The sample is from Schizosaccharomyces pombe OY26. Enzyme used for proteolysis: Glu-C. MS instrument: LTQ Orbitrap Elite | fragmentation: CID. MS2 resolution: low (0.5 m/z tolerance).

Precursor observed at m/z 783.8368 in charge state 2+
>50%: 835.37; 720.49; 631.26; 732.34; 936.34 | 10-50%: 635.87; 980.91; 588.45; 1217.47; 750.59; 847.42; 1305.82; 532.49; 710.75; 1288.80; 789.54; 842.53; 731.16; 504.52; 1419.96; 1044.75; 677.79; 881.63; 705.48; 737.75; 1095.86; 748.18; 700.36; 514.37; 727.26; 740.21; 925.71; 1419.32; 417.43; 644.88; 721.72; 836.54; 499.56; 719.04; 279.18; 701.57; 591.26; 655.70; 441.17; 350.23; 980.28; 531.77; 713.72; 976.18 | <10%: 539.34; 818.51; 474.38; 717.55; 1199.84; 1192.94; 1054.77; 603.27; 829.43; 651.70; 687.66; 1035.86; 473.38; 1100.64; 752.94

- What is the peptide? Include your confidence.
  (ac)-AAMTDVTDPSSVAME (confidence 99%)

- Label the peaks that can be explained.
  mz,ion
279.18,y2
350.23,y3
720.49,y7
835.37,y8
936.34,y9
417.43,b4
532.49,b5
631.26,b6
732.34,b7
847.42,b8
1217.47,b12
1288.80,b13
514.37,b5-H2O
829.43,b8-H2O
1100.64,b11-H2O
603.27,a6
836.54,y8+i

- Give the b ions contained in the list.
  b4, b5, b6, b7, b8, b12 and b13.

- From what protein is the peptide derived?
  DNA-directed RNA polymerases I and III subunit RPAC2 (rpc19, Q09177), residues 2 to 16.

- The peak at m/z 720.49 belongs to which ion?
  Identity of m/z 720.49: y7 - the last 7 residues (PSSVAME), charge 1+.